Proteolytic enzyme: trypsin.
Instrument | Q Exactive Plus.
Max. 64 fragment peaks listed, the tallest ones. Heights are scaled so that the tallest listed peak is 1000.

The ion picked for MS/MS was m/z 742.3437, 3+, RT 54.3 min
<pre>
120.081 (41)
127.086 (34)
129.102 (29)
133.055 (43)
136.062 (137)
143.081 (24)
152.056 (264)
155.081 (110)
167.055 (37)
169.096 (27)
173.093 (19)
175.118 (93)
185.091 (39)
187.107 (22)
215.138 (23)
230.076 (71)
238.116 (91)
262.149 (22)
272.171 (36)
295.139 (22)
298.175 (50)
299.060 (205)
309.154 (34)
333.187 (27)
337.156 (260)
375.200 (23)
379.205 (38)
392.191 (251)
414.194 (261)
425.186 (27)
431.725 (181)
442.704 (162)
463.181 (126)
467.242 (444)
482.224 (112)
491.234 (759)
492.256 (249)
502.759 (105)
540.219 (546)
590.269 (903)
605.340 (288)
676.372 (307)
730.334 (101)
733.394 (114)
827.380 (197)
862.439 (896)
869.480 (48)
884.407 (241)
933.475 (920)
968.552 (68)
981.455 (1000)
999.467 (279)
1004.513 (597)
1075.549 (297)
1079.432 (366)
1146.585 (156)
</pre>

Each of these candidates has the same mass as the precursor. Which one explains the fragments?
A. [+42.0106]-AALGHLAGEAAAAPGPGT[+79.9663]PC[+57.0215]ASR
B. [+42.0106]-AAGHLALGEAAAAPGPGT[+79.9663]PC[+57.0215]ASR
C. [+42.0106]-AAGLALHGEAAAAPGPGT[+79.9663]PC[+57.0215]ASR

It's A: [+42.0106]-AALGHLAGEAAAAPGPGT[+79.9663]PC[+57.0215]ASR. Matched fragment ions of the b and y series: 21 for A, 19 for B and 18 for C.

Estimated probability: 0.99
Marked peaks:
mz,ion
127.086,int PG-CO
143.081,int AA
155.081,int PG
169.096,int AP
175.118,y1
185.091,b2
262.149,y2
298.175,b3
309.154,int PGPG
333.187,y3
337.156,y6-H3PO4(2+)
379.205,int ALGH
414.194,y8-H3PO4(2+)
431.725,b9(2+)
442.704,y9-H3PO4(2+)
463.181,y8(2+)
467.242,b10(2+)
491.234,y10-H3PO4(2+)
492.256,b5
502.759,b11(2+)
540.219,y10(2+)
590.269,y5
605.340,b6
676.372,b7
730.334,y7-H3PO4
733.394,b8
827.380,y8-H3PO4
862.439,b9
884.407,y9-H3PO4
933.475,b10
981.455,y10-H3PO4
1004.513,b11
1075.549,b12
1079.432,y10
1146.585,b13